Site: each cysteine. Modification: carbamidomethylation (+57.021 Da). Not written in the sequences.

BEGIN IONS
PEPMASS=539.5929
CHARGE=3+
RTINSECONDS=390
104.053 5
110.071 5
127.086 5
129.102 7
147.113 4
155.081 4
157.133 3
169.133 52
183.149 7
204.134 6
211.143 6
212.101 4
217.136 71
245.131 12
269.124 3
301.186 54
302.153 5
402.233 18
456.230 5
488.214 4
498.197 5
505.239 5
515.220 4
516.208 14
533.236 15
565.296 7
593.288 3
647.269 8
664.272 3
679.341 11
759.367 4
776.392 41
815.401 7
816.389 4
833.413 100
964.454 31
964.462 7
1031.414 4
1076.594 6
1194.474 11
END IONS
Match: LPLVYCDYHGHSR
ID confidence: highly likely
Alternatives: -
Mods: only the fixed ones; Theoretical neutral mass: 1615.7565 Da; Bonds covered: 6 of 12; Residues whose order the peaks leave open: L1-P2, C6-Y8, G10-R13
Peak identities: immonium H = 110.071; a2 = 183.149; b2 = 211.143; y4 = 456.230; y8++ = 516.208; y5 = 593.288; y10++ = 647.269; y8 = 1031.414; y9 = 1194.474

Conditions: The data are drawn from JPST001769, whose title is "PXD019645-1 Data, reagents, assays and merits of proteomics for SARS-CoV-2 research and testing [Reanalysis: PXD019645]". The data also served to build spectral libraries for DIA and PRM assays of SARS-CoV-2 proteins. The digesting enzyme was trypsin. Source instrument: Orbitrap Fusion Lumos.